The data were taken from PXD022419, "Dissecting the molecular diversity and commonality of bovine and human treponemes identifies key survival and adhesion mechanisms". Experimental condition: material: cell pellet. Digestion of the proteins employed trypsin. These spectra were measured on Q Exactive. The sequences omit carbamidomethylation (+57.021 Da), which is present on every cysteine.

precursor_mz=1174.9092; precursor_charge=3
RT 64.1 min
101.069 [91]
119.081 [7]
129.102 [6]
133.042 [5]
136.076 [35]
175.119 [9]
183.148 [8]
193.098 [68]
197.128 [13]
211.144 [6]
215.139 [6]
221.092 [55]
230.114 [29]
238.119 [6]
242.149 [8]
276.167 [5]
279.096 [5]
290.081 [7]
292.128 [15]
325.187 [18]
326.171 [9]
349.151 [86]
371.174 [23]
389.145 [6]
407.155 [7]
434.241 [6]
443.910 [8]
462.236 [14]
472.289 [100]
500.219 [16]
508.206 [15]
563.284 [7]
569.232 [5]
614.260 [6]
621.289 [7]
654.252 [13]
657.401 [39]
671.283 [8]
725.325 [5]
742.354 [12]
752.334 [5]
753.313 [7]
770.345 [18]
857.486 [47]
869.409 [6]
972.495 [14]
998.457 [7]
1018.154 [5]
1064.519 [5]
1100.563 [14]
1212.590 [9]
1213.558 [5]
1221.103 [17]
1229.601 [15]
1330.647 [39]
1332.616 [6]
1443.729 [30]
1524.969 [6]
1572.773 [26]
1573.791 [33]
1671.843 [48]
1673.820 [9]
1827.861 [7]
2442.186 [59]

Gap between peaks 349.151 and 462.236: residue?
The spacing comes out at 113.085. That corresponds to leucine or isoleucine (L/I), residue mass 113.084.

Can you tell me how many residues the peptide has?
A total of 31 residues.

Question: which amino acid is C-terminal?
Arginine (R)

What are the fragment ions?
175.119 = y(1), 276.167 = y(2), 472.289 = y(4), 657.401 = y(6), 857.486 = y(8), 972.495 = y(9), 1100.563 = y(10), 1229.601 = y(11), 1330.647 = y(12), 1443.729 = y(13), 1572.773 = y(14), 1671.843 = y(15), 1221.103 = y(22)++, 221.092 = b(2), 349.151 = b(3), 462.236 = b(4), 563.284 = b(5), 1212.590 = y(11)-NH3, 1064.519 = b(9)-H2O, 193.098 = a(2), 434.241 = a(4), 183.148 = internal IP-CO, 197.128 = internal PV, 211.144 = internal IP, 215.139 = internal IT, 230.114 = internal TQ, 242.149 = internal QI, 279.096 = internal YD, 290.081 = internal CE, 292.128 = internal YQ, 326.171 = internal DIP, 371.174 = internal PLC, 407.155 = internal QYD, 500.219 = internal PLCE, 508.206 = internal TQYD, 614.260 = internal PLCEN, 671.283 = internal PLCENG, 133.042 = C(cam) immonium, 136.076 = Y immonium

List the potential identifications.
GYQITQYDIPLCENGVVEITEQDAEGKPVTR (almost certain)

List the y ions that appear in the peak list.
y1, y2, y4, y6, y8, y9, y10, y11, y12, y13, y14, y15 and y22.